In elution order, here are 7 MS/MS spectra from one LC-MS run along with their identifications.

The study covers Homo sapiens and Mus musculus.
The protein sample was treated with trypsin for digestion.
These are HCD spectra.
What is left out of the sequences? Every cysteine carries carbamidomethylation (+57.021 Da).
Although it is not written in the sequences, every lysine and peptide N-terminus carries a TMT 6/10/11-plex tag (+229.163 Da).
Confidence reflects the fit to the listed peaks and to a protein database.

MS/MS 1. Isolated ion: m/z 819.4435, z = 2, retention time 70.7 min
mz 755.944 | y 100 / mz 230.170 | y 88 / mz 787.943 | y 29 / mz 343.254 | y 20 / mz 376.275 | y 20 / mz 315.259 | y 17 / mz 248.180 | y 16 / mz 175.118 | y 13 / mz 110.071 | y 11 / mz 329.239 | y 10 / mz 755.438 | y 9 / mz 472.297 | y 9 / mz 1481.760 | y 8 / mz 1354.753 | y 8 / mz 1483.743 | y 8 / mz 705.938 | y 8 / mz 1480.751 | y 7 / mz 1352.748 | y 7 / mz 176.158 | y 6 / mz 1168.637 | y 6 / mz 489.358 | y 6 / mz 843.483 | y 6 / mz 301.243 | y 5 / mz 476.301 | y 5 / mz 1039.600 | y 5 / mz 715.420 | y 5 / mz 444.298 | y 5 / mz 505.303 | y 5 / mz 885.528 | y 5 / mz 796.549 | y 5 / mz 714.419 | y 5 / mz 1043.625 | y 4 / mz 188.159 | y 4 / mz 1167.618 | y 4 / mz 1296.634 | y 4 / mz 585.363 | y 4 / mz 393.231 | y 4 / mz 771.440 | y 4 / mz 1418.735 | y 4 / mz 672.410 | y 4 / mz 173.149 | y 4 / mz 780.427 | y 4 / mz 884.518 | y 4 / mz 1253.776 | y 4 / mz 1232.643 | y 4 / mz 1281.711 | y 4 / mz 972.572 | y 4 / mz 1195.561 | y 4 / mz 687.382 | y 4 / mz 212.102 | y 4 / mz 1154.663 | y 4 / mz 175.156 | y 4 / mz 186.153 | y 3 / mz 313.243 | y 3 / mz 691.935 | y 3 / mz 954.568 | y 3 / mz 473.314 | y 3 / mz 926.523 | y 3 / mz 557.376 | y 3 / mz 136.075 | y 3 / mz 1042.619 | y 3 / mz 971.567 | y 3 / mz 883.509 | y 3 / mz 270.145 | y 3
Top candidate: IELEGISVM[+15.9949]VM[+15.9949]R (high, 90%)
Elemental formula: C67[13C]4H125N16[15N]O22S2
Explained intensity: 30%
Peaks accounted for:
mz 755.944 | y 100 | ion ? / mz 230.170 | y 88 | ion whole tag / mz 787.943 | y 29 | ion ? / mz 343.254 | y 20 | ion b1 / mz 376.275 | y 20 | ion ? / mz 315.259 | y 17 | ion a1 / mz 248.180 | y 16 | ion ? / mz 175.118 | y 13 | ion y1 / mz 110.071 | y 11 | ion ? / mz 329.239 | y 10 | ion ? / mz 755.438 | y 9 | ion ? / mz 472.297 | y 9 | ion b2 / mz 1481.760 | y 8 | ion ? / mz 1354.753 | y 8 | ion ? / mz 1483.743 | y 8 | ion ? / mz 705.938 | y 8 | ion ? / mz 1480.751 | y 7 | ion ? / mz 1352.748 | y 7 | ion ? / mz 176.158 | y 6 | ion ? / mz 1168.637 | y 6 | ion ? / mz 489.358 | y 6 | ion ? / mz 843.483 | y 6 | ion ? / mz 301.243 | y 5 | ion ? / mz 476.301 | y 5 | ion ? / mz 1039.600 | y 5 | ion ? / mz 715.420 | y 5 | ion ? / mz 444.298 | y 5 | ion a2 / mz 505.303 | y 5 | ion ? / mz 885.528 | y 5 | ion ? / mz 796.549 | y 5 | ion ? / mz 714.419 | y 5 | ion b4 / mz 1043.625 | y 4 | ion ? / mz 188.159 | y 4 | ion ? / mz 1167.618 | y 4 | ion ? / mz 1296.634 | y 4 | ion ? / mz 585.363 | y 4 | ion ? / mz 393.231 | y 4 | ion ? / mz 771.440 | y 4 | ion b5 / mz 1418.735 | y 4 | ion ? / mz 672.410 | y 4 | ion ? / mz 173.149 | y 4 | ion ? / mz 780.427 | y 4 | ion ? / mz 884.518 | y 4 | ion b6 / mz 1253.776 | y 4 | ion ? / mz 1232.643 | y 4 | ion ? / mz 1281.711 | y 4 | ion ? / mz 972.572 | y 4 | ion b7 iso1 / mz 1195.561 | y 4 | ion ? / mz 687.382 | y 4 | ion ? / mz 212.102 | y 4 | ion ? / mz 1154.663 | y 4 | ion ? / mz 175.156 | y 4 | ion ? / mz 186.153 | y 3 | ion ? / mz 313.243 | y 3 | ion ? / mz 691.935 | y 3 | ion ? / mz 954.568 | y 3 | ion ? / mz 473.314 | y 3 | ion ? / mz 926.523 | y 3 | ion ? / mz 557.376 | y 3 | ion a3 / mz 136.075 | y 3 | ion ? / mz 1042.619 | y 3 | ion ? / mz 971.567 | y 3 | ion b7 / mz 883.509 | y 3 | ion ? / mz 270.145 | y 3 | ion ?

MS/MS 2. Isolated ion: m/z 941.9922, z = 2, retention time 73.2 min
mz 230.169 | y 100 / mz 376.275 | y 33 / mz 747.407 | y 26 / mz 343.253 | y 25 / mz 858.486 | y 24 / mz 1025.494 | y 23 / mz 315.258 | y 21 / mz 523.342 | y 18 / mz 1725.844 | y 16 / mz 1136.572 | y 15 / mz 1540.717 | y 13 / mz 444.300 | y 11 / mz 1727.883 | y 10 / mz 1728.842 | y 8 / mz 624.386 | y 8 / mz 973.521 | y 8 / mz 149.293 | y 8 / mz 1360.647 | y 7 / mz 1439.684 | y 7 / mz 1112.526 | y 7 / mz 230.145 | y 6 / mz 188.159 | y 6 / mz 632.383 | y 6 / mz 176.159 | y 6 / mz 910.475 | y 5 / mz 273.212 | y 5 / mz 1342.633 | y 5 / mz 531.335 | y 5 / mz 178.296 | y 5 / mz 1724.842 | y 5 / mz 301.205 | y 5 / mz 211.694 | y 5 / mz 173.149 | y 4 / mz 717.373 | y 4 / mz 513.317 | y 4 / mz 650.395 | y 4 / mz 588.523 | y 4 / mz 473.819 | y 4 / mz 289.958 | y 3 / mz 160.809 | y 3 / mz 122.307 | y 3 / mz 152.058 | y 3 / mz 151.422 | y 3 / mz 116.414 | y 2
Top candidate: ITSTDYDSFTFK (very high, 99%)
Elemental formula: C81[13C]8H133N15[15N]2O27
Explained intensity: 75%
Peaks accounted for:
mz 230.169 | y 100 | ion whole tag / mz 376.275 | y 33 | ion y1 / mz 747.407 | y 26 | ion b5 / mz 343.253 | y 25 | ion b1 / mz 858.486 | y 24 | ion y5 / mz 1025.494 | y 23 | ion b7 / mz 315.258 | y 21 | ion a1 / mz 523.342 | y 18 | ion y2 / mz 1725.844 | y 16 | ion ? / mz 1136.572 | y 15 | ion y7 / mz 1540.717 | y 13 | ion y11 / mz 444.300 | y 11 | ion b2 / mz 1727.883 | y 10 | ion ? / mz 1728.842 | y 8 | ion ? / mz 624.386 | y 8 | ion y3 / mz 973.521 | y 8 | ion y6 / mz 149.293 | y 8 | ion ? / mz 1360.647 | y 7 | ion b10 / mz 1439.684 | y 7 | ion y10 / mz 1112.526 | y 7 | ion b8 / mz 230.145 | y 6 | ion ? / mz 188.159 | y 6 | ion ? / mz 632.383 | y 6 | ion b4 / mz 176.159 | y 6 | ion ? / mz 910.475 | y 5 | ion b6 / mz 273.212 | y 5 | ion ? / mz 1342.633 | y 5 | ion b10-H2O / mz 531.335 | y 5 | ion b3 / mz 178.296 | y 5 | ion ? / mz 1724.842 | y 5 | ion ? / mz 301.205 | y 5 | ion ? / mz 211.694 | y 5 | ion ? / mz 173.149 | y 4 | ion ? / mz 717.373 | y 4 | ion ? / mz 513.317 | y 4 | ion b3-H2O / mz 650.395 | y 4 | ion ? / mz 588.523 | y 4 | ion ? / mz 473.819 | y 4 | ion ? / mz 289.958 | y 3 | ion ? / mz 160.809 | y 3 | ion ? / mz 122.307 | y 3 | ion ? / mz 152.058 | y 3 | ion ? / mz 151.422 | y 3 | ion ? / mz 116.414 | y 2 | ion ?

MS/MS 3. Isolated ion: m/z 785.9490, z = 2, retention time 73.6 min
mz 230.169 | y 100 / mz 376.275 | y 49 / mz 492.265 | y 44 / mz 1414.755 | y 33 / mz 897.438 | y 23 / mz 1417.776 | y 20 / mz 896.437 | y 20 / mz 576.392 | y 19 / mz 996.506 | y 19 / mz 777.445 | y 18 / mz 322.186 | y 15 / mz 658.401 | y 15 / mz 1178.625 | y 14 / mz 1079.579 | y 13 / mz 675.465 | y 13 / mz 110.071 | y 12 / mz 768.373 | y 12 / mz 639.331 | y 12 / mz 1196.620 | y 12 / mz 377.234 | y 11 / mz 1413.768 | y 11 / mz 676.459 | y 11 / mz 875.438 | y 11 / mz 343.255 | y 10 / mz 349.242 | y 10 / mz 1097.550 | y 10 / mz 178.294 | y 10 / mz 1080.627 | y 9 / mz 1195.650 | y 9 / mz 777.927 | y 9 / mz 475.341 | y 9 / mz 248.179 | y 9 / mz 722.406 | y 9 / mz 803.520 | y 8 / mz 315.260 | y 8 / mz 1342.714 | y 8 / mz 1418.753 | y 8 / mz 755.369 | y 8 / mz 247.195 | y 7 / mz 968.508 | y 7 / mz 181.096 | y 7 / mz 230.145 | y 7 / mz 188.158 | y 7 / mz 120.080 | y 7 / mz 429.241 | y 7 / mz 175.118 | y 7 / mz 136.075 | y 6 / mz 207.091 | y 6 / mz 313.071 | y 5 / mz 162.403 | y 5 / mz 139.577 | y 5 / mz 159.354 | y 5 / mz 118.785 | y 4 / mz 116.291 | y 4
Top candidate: FDFEQVTVK (very high, 99%)
Elemental formula: C68[13C]8H117N13[15N]2O20
Explained intensity: 45%
Peaks accounted for:
mz 230.169 | y 100 | ion whole tag / mz 376.275 | y 49 | ion y1 / mz 492.265 | y 44 | ion b2 / mz 1414.755 | y 33 | ion ? / mz 897.438 | y 23 | ion ? / mz 1417.776 | y 20 | ion ? / mz 896.437 | y 20 | ion b5 / mz 576.392 | y 19 | ion y3 / mz 996.506 | y 19 | ion ? / mz 777.445 | y 18 | ion p-NH3^2 / mz 322.186 | y 15 | ion ? / mz 658.401 | y 15 | ion ? / mz 1178.625 | y 14 | ion ? / mz 1079.579 | y 13 | ion ? / mz 675.465 | y 13 | ion y4 / mz 110.071 | y 12 | ion ? / mz 768.373 | y 12 | ion b4 / mz 639.331 | y 12 | ion b3 / mz 1196.620 | y 12 | ion ? / mz 377.234 | y 11 | ion b1 / mz 1413.768 | y 11 | ion ? / mz 676.459 | y 11 | ion ? / mz 875.438 | y 11 | ion ? / mz 343.255 | y 10 | ion ? / mz 349.242 | y 10 | ion a1 / mz 1097.550 | y 10 | ion ? / mz 178.294 | y 10 | ion ? / mz 1080.627 | y 9 | ion ? / mz 1195.650 | y 9 | ion ? / mz 777.927 | y 9 | ion ? / mz 475.341 | y 9 | ion y2 / mz 248.179 | y 9 | ion ? / mz 722.406 | y 9 | ion ? / mz 803.520 | y 8 | ion y5 / mz 315.260 | y 8 | ion ? / mz 1342.714 | y 8 | ion ? / mz 1418.753 | y 8 | ion ? / mz 755.369 | y 8 | ion ? / mz 247.195 | y 7 | ion ? / mz 968.508 | y 7 | ion ? / mz 181.096 | y 7 | ion ? / mz 230.145 | y 7 | ion ? / mz 188.158 | y 7 | ion ? / mz 120.080 | y 7 | ion immonium F / mz 429.241 | y 7 | ion ? / mz 175.118 | y 7 | ion ? / mz 136.075 | y 6 | ion ? / mz 207.091 | y 6 | ion ? / mz 313.071 | y 5 | ion ? / mz 162.403 | y 5 | ion ? / mz 139.577 | y 5 | ion ? / mz 159.354 | y 5 | ion ? / mz 118.785 | y 4 | ion ? / mz 116.291 | y 4 | ion ?

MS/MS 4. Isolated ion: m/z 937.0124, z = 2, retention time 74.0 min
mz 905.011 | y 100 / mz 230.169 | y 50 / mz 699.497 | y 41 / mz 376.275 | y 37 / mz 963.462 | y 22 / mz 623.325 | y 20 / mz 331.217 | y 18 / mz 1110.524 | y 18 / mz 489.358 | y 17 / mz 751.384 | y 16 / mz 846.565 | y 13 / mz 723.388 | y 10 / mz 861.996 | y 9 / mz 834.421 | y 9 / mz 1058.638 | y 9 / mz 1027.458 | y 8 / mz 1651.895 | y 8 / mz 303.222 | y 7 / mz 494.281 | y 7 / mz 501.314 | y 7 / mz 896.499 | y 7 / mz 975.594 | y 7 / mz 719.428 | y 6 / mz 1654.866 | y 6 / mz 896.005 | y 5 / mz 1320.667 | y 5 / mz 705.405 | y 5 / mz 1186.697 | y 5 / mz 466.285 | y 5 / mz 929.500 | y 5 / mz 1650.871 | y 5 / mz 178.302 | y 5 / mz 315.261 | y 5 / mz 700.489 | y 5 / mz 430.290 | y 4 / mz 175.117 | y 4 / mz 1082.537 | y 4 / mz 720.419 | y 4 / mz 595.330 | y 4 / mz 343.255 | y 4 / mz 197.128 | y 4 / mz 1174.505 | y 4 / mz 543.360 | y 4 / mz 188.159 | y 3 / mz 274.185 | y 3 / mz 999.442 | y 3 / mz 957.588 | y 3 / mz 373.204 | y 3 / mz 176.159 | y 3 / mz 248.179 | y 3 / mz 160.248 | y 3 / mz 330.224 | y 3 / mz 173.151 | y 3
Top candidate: TYEQM[+15.9949]EFPLLK (very high, 99%)
Elemental formula: C81[13C]8H139N15[15N]2O24S
Explained intensity: 75%
Peaks accounted for:
mz 905.011 | y 100 | ion p-CH4SO^2 / mz 230.169 | y 50 | ion whole tag / mz 699.497 | y 41 | ion y4 / mz 376.275 | y 37 | ion y1 / mz 963.462 | y 22 | ion b6-CH4SO / mz 623.325 | y 20 | ion b3 / mz 331.217 | y 18 | ion b1 / mz 1110.524 | y 18 | ion b7-CH4SO / mz 489.358 | y 17 | ion y2 / mz 751.384 | y 16 | ion b4 / mz 846.565 | y 13 | ion y5 / mz 723.388 | y 10 | ion a4 / mz 861.996 | y 9 | ion ? / mz 834.421 | y 9 | ion b5-CH4SO / mz 1058.638 | y 9 | ion y7-CH4SO / mz 1027.458 | y 8 | ion b6 / mz 1651.895 | y 8 | ion ? / mz 303.222 | y 7 | ion a1 / mz 494.281 | y 7 | ion b2 / mz 501.314 | y 7 | ion ? / mz 896.499 | y 7 | ion ? / mz 975.594 | y 7 | ion ? / mz 719.428 | y 6 | ion ? / mz 1654.866 | y 6 | ion ? / mz 896.005 | y 5 | ion ? / mz 1320.667 | y 5 | ion b9-CH4SO / mz 705.405 | y 5 | ion ? / mz 1186.697 | y 5 | ion y8-CH4SO / mz 466.285 | y 5 | ion a2 / mz 929.500 | y 5 | ion ? / mz 1650.871 | y 5 | ion ? / mz 178.302 | y 5 | ion ? / mz 315.261 | y 5 | ion ? / mz 700.489 | y 5 | ion ? / mz 430.290 | y 4 | ion ? / mz 175.117 | y 4 | ion ? / mz 1082.537 | y 4 | ion ? / mz 720.419 | y 4 | ion ? / mz 595.330 | y 4 | ion a3 / mz 343.255 | y 4 | ion ? / mz 197.128 | y 4 | ion ? / mz 1174.505 | y 4 | ion ? / mz 543.360 | y 4 | ion ? / mz 188.159 | y 3 | ion ? / mz 274.185 | y 3 | ion ? / mz 999.442 | y 3 | ion ? / mz 957.588 | y 3 | ion y6-H2O / mz 373.204 | y 3 | ion ? / mz 176.159 | y 3 | ion ? / mz 248.179 | y 3 | ion ? / mz 160.248 | y 3 | ion ? / mz 330.224 | y 3 | ion ? / mz 173.151 | y 3 | ion ?

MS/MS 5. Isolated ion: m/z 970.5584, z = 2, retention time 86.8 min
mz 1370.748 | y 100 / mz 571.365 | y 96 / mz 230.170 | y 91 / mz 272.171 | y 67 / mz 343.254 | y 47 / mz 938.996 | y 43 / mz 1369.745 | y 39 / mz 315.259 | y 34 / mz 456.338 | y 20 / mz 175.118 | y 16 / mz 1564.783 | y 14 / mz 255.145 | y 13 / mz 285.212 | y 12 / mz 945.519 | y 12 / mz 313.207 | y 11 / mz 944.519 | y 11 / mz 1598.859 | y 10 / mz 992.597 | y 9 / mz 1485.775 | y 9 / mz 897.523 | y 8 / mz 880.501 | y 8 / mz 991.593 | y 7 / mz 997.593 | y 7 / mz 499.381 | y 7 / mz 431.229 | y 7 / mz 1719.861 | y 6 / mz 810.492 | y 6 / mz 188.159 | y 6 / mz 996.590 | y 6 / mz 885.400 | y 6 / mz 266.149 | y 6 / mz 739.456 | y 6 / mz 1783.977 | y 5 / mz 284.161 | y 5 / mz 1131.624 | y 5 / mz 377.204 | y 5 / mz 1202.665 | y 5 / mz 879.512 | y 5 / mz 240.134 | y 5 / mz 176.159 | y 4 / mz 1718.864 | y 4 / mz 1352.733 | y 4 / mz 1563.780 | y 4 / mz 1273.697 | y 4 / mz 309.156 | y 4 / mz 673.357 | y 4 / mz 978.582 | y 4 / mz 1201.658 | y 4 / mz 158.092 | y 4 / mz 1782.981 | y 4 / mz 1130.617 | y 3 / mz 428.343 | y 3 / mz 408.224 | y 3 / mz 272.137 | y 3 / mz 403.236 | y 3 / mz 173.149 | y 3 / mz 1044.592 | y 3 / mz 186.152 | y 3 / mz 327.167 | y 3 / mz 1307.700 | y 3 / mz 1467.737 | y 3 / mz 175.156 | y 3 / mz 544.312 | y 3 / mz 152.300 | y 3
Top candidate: ILDPAASVPSVFIEPR (very high, 99%)
Elemental formula: C87[13C]4H147N20[15N]O25
Explained intensity: 63%
Peaks accounted for:
mz 1370.748 | y 100 | ion ? / mz 571.365 | y 96 | ion b3 / mz 230.170 | y 91 | ion whole tag / mz 272.171 | y 67 | ion y2 / mz 343.254 | y 47 | ion b1 / mz 938.996 | y 43 | ion ? / mz 1369.745 | y 39 | ion y13 / mz 315.259 | y 34 | ion a1 / mz 456.338 | y 20 | ion b2 / mz 175.118 | y 16 | ion y1 / mz 1564.783 | y 14 | ion ? / mz 255.145 | y 13 | ion y2-NH3 / mz 285.212 | y 12 | ion ? / mz 945.519 | y 12 | ion y8 iso1 / mz 313.207 | y 11 | ion ? / mz 944.519 | y 11 | ion y8 / mz 1598.859 | y 10 | ion ? / mz 992.597 | y 9 | ion ? / mz 1485.775 | y 9 | ion ? / mz 897.523 | y 8 | ion b7 / mz 880.501 | y 8 | ion ? / mz 991.593 | y 7 | ion ? / mz 997.593 | y 7 | ion b8 iso1 / mz 499.381 | y 7 | ion ? / mz 431.229 | y 7 | ion internal PSVF / mz 1719.861 | y 6 | ion ? / mz 810.492 | y 6 | ion b6 / mz 188.159 | y 6 | ion ? / mz 996.590 | y 6 | ion b8 / mz 885.400 | y 6 | ion ? / mz 266.149 | y 6 | ion internal SVP-H2O / mz 739.456 | y 6 | ion b5 / mz 1783.977 | y 5 | ion ? / mz 284.161 | y 5 | ion internal SVP / mz 1131.624 | y 5 | ion ? / mz 377.204 | y 5 | ion ? / mz 1202.665 | y 5 | ion y11 iso1 / mz 879.512 | y 5 | ion b7-H2O / mz 240.134 | y 5 | ion internal PAA / mz 176.159 | y 4 | ion ? / mz 1718.864 | y 4 | ion ? / mz 1352.733 | y 4 | ion ? / mz 1563.780 | y 4 | ion ? / mz 1273.697 | y 4 | ion ? / mz 309.156 | y 4 | ion ? / mz 673.357 | y 4 | ion internal PSVFIE / mz 978.582 | y 4 | ion b8-H2O / mz 1201.658 | y 4 | ion y11 / mz 158.092 | y 4 | ion y1-NH3 / mz 1782.981 | y 4 | ion ? / mz 1130.617 | y 3 | ion y10 / mz 428.343 | y 3 | ion a2 / mz 408.224 | y 3 | ion ? / mz 272.137 | y 3 | ion ? / mz 403.236 | y 3 | ion ? / mz 173.149 | y 3 | ion ? / mz 1044.592 | y 3 | ion ? / mz 186.152 | y 3 | ion ? / mz 327.167 | y 3 | ion internal PAAS / mz 1307.700 | y 3 | ion ? / mz 1467.737 | y 3 | ion y14-NH3 / mz 175.156 | y 3 | ion ? / mz 544.312 | y 3 | ion internal PSVFI / mz 152.300 | y 3 | ion ?

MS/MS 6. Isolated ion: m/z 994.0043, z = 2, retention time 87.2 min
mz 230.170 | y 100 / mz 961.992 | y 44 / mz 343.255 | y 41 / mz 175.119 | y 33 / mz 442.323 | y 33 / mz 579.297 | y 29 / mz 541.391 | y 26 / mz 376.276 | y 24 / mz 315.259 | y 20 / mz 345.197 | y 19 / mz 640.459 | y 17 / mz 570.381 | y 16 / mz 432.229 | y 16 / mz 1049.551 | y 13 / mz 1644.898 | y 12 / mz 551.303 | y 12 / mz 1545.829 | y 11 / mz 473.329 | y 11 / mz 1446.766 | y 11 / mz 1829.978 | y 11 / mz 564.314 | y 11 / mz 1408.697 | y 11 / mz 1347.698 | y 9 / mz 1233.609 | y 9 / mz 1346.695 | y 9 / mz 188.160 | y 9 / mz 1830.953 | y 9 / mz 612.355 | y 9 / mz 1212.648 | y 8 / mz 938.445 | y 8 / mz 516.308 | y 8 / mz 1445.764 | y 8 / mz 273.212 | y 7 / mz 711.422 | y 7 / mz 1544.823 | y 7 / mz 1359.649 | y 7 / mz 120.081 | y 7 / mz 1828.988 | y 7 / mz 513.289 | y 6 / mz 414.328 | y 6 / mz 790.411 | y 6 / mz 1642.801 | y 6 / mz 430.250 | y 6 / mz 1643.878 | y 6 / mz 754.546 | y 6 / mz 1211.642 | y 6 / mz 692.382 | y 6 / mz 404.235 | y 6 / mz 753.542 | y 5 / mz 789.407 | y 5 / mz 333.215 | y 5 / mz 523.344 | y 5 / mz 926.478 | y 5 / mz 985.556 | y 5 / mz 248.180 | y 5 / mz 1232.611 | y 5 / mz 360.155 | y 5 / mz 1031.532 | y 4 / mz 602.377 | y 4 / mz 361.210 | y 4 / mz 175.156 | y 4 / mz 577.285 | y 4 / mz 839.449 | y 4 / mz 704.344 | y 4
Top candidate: DSFPFDQQFNILMR (high, 90%)
Elemental formula: C88[13C]4H136N21[15N]O25S
Explained intensity: 34%
Peaks accounted for:
mz 230.170 | y 100 | ion whole tag / mz 961.992 | y 44 | ion ? / mz 343.255 | y 41 | ion ? / mz 175.119 | y 33 | ion y1 / mz 442.323 | y 33 | ion ? / mz 579.297 | y 29 | ion b3 / mz 541.391 | y 26 | ion ? / mz 376.276 | y 24 | ion ? / mz 315.259 | y 20 | ion ? / mz 345.197 | y 19 | ion b1 / mz 640.459 | y 17 | ion ? / mz 570.381 | y 16 | ion ? / mz 432.229 | y 16 | ion b2 / mz 1049.551 | y 13 | ion y8 / mz 1644.898 | y 12 | ion ? / mz 551.303 | y 12 | ion a3 / mz 1545.829 | y 11 | ion ? / mz 473.329 | y 11 | ion ? / mz 1446.766 | y 11 | ion ? / mz 1829.978 | y 11 | ion ? / mz 564.314 | y 11 | ion ? / mz 1408.697 | y 11 | ion y11 / mz 1347.698 | y 9 | ion ? / mz 1233.609 | y 9 | ion ? / mz 1346.695 | y 9 | ion ? / mz 188.160 | y 9 | ion ? / mz 1830.953 | y 9 | ion ? / mz 612.355 | y 9 | ion ? / mz 1212.648 | y 8 | ion ? / mz 938.445 | y 8 | ion b6 / mz 516.308 | y 8 | ion ? / mz 1445.764 | y 8 | ion ? / mz 273.212 | y 7 | ion ? / mz 711.422 | y 7 | ion ? / mz 1544.823 | y 7 | ion ? / mz 1359.649 | y 7 | ion ? / mz 120.081 | y 7 | ion immonium F / mz 1828.988 | y 7 | ion ? / mz 513.289 | y 6 | ion ? / mz 414.328 | y 6 | ion ? / mz 790.411 | y 6 | ion ? / mz 1642.801 | y 6 | ion y13 / mz 430.250 | y 6 | ion ? / mz 1643.878 | y 6 | ion ? / mz 754.546 | y 6 | ion ? / mz 1211.642 | y 6 | ion ? / mz 692.382 | y 6 | ion ? / mz 404.235 | y 6 | ion a2 / mz 753.542 | y 5 | ion ? / mz 789.407 | y 5 | ion ? / mz 333.215 | y 5 | ion ? / mz 523.344 | y 5 | ion ? / mz 926.478 | y 5 | ion ? / mz 985.556 | y 5 | ion ? / mz 248.180 | y 5 | ion ? / mz 1232.611 | y 5 | ion ? / mz 360.155 | y 5 | ion internal PFD / mz 1031.532 | y 4 | ion ? / mz 602.377 | y 4 | ion ? / mz 361.210 | y 4 | ion ? / mz 175.156 | y 4 | ion ? / mz 577.285 | y 4 | ion ? / mz 839.449 | y 4 | ion ? / mz 704.344 | y 4 | ion ?
Probable second peptide in the scan: LVVVISNIESGEVLER (2+), giving 442.323 b2; 541.391 b3; 640.459 b4; 753.542 b5; 789.407 y7; 1031.532 y9; 1232.611 y11

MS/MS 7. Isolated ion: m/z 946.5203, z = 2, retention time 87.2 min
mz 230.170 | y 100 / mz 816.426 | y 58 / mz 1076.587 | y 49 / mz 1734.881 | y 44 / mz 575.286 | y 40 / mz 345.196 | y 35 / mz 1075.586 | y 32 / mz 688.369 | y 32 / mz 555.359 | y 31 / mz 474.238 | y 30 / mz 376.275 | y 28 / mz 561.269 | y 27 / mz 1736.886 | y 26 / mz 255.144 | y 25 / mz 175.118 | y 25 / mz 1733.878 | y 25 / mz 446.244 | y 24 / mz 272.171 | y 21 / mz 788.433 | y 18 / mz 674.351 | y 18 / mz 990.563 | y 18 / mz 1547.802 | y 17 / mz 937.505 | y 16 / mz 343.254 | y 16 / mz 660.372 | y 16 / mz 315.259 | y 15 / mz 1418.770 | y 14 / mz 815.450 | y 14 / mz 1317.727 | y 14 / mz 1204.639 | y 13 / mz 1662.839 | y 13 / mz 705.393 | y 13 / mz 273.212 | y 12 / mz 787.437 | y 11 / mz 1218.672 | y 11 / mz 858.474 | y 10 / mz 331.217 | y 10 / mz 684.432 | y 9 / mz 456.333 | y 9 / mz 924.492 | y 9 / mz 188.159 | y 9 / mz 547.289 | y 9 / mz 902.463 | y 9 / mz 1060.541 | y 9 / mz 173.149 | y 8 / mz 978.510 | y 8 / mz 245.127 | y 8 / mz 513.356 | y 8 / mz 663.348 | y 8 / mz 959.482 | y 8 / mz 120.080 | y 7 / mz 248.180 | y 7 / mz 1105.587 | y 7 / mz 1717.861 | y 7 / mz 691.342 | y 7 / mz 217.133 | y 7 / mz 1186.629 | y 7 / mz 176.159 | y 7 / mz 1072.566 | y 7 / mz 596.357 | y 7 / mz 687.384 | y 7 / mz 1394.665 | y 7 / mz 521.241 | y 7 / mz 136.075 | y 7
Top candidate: TVEDLDGLIQQIYR (high, 90%)
Elemental formula: C81[13C]4H139N20[15N]O27
Explained intensity: 22%
Peaks accounted for:
mz 230.170 | y 100 | ion whole tag / mz 816.426 | y 58 | ion ? / mz 1076.587 | y 49 | ion ? / mz 1734.881 | y 44 | ion ? / mz 575.286 | y 40 | ion ? / mz 345.196 | y 35 | ion ? / mz 1075.586 | y 32 | ion ? / mz 688.369 | y 32 | ion ? / mz 555.359 | y 31 | ion ? / mz 474.238 | y 30 | ion ? / mz 376.275 | y 28 | ion ? / mz 561.269 | y 27 | ion ? / mz 1736.886 | y 26 | ion ? / mz 255.144 | y 25 | ion ? / mz 175.118 | y 25 | ion y1 / mz 1733.878 | y 25 | ion ? / mz 446.244 | y 24 | ion ? / mz 272.171 | y 21 | ion ? / mz 788.433 | y 18 | ion ? / mz 674.351 | y 18 | ion b4 / mz 990.563 | y 18 | ion y8 / mz 1547.802 | y 17 | ion ? / mz 937.505 | y 16 | ion p-H2O^2 / mz 343.254 | y 16 | ion ? / mz 660.372 | y 16 | ion ? / mz 315.259 | y 15 | ion ? / mz 1418.770 | y 14 | ion ? / mz 815.450 | y 14 | ion ? / mz 1317.727 | y 14 | ion ? / mz 1204.639 | y 13 | ion ? / mz 1662.839 | y 13 | ion ? / mz 705.393 | y 13 | ion ? / mz 273.212 | y 12 | ion ? / mz 787.437 | y 11 | ion b5 / mz 1218.672 | y 11 | ion y10 / mz 858.474 | y 10 | ion ? / mz 331.217 | y 10 | ion b1 / mz 684.432 | y 9 | ion ? / mz 456.333 | y 9 | ion ? / mz 924.492 | y 9 | ion ? / mz 188.159 | y 9 | ion ? / mz 547.289 | y 9 | ion ? / mz 902.463 | y 9 | ion b6 / mz 1060.541 | y 9 | ion ? / mz 173.149 | y 8 | ion ? / mz 978.510 | y 8 | ion ? / mz 245.127 | y 8 | ion ? / mz 513.356 | y 8 | ion ? / mz 663.348 | y 8 | ion ? / mz 959.482 | y 8 | ion b7 / mz 120.080 | y 7 | ion ? / mz 248.180 | y 7 | ion ? / mz 1105.587 | y 7 | ion y9 / mz 1717.861 | y 7 | ion ? / mz 691.342 | y 7 | ion ? / mz 217.133 | y 7 | ion ? / mz 1186.629 | y 7 | ion ? / mz 176.159 | y 7 | ion ? / mz 1072.566 | y 7 | ion b8 / mz 596.357 | y 7 | ion ? / mz 687.384 | y 7 | ion ? / mz 1394.665 | y 7 | ion ? / mz 521.241 | y 7 | ion ? / mz 136.075 | y 7 | ion immonium Y
Probable second peptide in the scan: DETLQPFFEGLLPR (2+), giving 272.171 y2; 474.238 b2; 555.359 y5; 575.286 b3; 688.369 b4; 816.426 b5; 1060.541 b7; 1075.586 y9